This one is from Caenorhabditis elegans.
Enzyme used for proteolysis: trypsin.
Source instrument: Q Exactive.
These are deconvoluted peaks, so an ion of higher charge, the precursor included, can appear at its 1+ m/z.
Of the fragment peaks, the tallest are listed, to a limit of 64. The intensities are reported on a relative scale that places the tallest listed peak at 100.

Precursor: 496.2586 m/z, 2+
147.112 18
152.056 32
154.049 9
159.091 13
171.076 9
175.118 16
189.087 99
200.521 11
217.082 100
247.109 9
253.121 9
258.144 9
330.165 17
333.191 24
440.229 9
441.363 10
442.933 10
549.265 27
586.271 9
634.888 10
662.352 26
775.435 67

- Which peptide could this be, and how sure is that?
  1. SEILSEWK: 99%

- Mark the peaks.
    147.112 y1
  159.091 imm. W
  189.087 a2
  217.082 b2
  330.165 b3
  333.191 y2
  549.265 y4
  662.352 y5
  775.435 y6

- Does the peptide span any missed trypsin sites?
  There are none.

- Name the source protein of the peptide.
  WD repeat-containing protein 74 (CELE_T06E6.1, O45757), residues 109 to 116.

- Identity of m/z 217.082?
  The ion observed at m/z 217.082 is b2. It represents the first 2 residues (SE), charge 1+.